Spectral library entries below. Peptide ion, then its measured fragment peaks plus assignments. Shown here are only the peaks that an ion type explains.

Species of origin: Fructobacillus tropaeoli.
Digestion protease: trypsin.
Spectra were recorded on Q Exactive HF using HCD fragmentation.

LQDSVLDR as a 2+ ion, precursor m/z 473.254
```
mass=60.05;height=2 immonium S
mass=72.08;height=5 immonium V
mass=84.05;height=2 immonium Q-NH3
mass=86.10;height=100 immonium L/I
mass=88.04;height=2 immonium D
mass=101.07;height=4 immonium Q
mass=175.12;height=8 y1
mass=225.12;height=4 b2-NH3
mass=242.15;height=5 b2
mass=403.24;height=5 y3
mass=502.30;height=2 y4
mass=589.33;height=6 y5
mass=704.36;height=11 y6
mass=815.39;height=2 y7-NH3
```
Posterior probability: 0.99